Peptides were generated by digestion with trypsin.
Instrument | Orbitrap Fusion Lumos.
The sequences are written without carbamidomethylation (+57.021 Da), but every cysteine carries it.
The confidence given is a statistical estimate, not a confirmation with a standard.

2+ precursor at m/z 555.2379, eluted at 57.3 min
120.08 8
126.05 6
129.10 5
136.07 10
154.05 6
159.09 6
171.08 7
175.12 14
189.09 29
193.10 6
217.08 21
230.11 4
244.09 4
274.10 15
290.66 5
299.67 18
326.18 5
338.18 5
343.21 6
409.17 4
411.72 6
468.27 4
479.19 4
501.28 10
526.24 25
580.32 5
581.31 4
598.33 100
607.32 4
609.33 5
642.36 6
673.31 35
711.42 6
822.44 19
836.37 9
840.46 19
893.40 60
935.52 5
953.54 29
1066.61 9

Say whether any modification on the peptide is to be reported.
The answer is no.

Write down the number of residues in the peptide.
The peptide is 9 residues long.

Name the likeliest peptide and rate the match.
SEGYFGMYR
Confidence: almost certain
Close rivals: none found

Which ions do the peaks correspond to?
imm(F) 120.08; imm(Y) 136.07; y(1) 175.12; a(2) 189.09; b(2) 217.08; b(3) 274.10; y(2) 338.18; y(4) 526.24; y(5) 673.31; y(6) 836.37; y(7) 893.40
Probably mixed in: KGQGLTGPTLLPGTPAR, charge 3, m/z 555.32; its peaks: y(3) 343.21; y(5) 501.28; y(6) 598.33; b(7) 642.36; y(7) 711.42; b(9) 840.46; b(10) 953.54